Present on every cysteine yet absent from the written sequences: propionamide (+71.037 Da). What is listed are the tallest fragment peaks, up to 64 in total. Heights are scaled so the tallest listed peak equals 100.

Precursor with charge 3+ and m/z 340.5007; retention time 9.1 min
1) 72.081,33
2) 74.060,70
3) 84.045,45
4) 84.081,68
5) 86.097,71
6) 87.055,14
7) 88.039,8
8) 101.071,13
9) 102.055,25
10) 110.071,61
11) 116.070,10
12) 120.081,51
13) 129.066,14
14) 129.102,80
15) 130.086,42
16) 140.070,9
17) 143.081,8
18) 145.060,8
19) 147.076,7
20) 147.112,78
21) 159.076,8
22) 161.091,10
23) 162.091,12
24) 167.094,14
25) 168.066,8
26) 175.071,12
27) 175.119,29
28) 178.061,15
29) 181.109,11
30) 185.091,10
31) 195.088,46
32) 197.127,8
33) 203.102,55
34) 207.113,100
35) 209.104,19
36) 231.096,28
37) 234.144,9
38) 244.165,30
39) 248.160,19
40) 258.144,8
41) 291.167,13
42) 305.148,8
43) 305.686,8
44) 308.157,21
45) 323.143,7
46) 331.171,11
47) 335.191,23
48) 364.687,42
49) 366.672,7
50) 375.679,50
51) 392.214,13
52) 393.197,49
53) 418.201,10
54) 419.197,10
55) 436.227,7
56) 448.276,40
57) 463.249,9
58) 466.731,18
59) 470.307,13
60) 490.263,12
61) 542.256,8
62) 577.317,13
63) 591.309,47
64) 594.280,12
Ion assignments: y1 +K at 147.11, y1(2+) at 74.06, y2 +S at 234.14, y3 +G at 291.17, y4 +T at 392.21, y5 +A at 463.25, y7 +GA at 591.31, y8(2+) +H at 364.69, y9(2+) +G at 393.20, y10(2+) +F at 466.73, y1-H2O at 129.10, y1-NH3 at 130.09, a2 at 207.11, internal-GHGA at 323.14, imm. K-NH3 at 84.08, imm. H at 110.07, imm. F at 120.08
Putative peptide: SFGHGAATGSK, confident, 99%
Chemical formula: C43H66N14O15
Monoisotopic mass: 1018.4832 Da
Precursor error: -2.9 ppm
Intensity explained: 47%
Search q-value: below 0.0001
Protein match: Receptor for retinol uptake STRA6 (STRA6, Q0V8E7)
Location: 231-241
Precursor neutral mass: 1018.480 Da

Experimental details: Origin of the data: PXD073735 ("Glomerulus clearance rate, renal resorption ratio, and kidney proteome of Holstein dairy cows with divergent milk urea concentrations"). The specimen is from Bos taurus. Sample details: strain: German Holstein; material: kidney cortex and medulla; medium: total mixed ration, 15% crude protein. Protease: trypsin. MS used: Q Exactive HF.